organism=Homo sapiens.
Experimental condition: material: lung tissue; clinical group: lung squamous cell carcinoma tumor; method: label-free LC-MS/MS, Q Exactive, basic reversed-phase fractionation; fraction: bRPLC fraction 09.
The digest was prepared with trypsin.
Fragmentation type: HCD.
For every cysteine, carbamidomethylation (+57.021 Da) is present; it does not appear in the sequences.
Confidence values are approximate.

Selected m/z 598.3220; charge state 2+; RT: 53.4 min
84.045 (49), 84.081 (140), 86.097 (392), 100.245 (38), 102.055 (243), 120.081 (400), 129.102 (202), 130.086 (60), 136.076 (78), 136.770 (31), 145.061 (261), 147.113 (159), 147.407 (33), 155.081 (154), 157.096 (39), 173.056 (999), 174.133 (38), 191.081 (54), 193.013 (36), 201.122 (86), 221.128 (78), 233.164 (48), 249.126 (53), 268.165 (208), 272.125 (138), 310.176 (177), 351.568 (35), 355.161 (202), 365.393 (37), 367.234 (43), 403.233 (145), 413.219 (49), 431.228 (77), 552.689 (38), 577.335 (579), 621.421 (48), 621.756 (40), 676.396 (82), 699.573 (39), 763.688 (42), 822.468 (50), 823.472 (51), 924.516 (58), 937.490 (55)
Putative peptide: [Carbamyl]-EVTFVPGLYK [confident]
Modifications: carbamylation on the N-terminus
Elemental formula: C57H86N12O16
Error: +0.8 ppm
Share of listed intensity explained: 83%
Measured neutral mass: 1194.629 Da
Residues whose order the peaks leave open: P6-L8
Explained peaks: imm(E-H2O) = 84.045 | imm(K-NH3) = 84.081 | imm(L/I) = 86.097 | imm(E) = 102.055 | imm(F) = 120.081 | y1-H2O = 129.102 | y1-NH3 = 130.086 | imm(Y) = 136.076 | a1 = 145.061 | y1 = 147.113 | int. PG = 155.081 | b1 = 173.056 | int. VT = 201.122 | int. PGL = 268.165 | b2 = 272.125 | y2 = 310.176 | b3-H2O = 355.161 | int. VPGL = 367.234 | int. PGLY = 431.228 | y5 = 577.335 | y6 = 676.396 | y7 = 823.472 | y8 = 924.516